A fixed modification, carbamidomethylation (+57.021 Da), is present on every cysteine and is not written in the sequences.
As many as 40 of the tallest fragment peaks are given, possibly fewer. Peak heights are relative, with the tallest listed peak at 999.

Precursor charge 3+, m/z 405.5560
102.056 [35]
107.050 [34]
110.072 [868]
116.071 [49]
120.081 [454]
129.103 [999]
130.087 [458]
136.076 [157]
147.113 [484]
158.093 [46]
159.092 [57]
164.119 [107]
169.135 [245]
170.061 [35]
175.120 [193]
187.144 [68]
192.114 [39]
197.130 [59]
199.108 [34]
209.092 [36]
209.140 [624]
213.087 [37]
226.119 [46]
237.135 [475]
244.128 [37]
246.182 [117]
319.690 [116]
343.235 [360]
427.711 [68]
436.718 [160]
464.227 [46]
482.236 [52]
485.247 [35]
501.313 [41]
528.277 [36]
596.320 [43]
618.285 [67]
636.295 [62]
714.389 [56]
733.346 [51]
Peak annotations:
| m/z | ion |
|---|---|
| 129.103 | y1-H2O |
| 110.072 | H immonium |
| 209.140 | a2 |
| 147.113 | y1 |
| 237.135 | b2 |
| 130.087 | y1-NH3 |
| 120.081 | F immonium |
| 343.235 | y3 |
| 169.135 | PV-CO internal |
| 436.718 | b8^2+ |
| 246.182 | y2 |
| 427.711 | b8-H2O^2+ |
| 197.130 | PV internal |
| 482.236 | b5 |
| 464.227 | b5-H2O |
| 213.087 | DP internal |
| 244.128 | KD internal |
| 485.247 | b9^2+ |
Assignment: HVTGSFKDPVK, almost certain, 99%
Mods: none
Chemical formula: C55H87N15O16
Calculated monoisotopic mass: 1213.6455 Da
Mass error: +0.5 ppm
Matched intensity: 80%
Bond coverage: 5 of 10
Observed mass: 1213.646 Da

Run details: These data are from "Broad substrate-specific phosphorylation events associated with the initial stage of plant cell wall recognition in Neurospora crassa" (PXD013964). The sample comes from Neurospora crassa. Recorded for this sample: strain: FGSC 2489; genotype: wild type; medium: Vogel's salts, pre-grown on 2% sucrose; treatment: D-xylose; dose: 2 mM; time: 2 minute. Enzymatic digestion was performed using trypsin. Recorded on Q Exactive.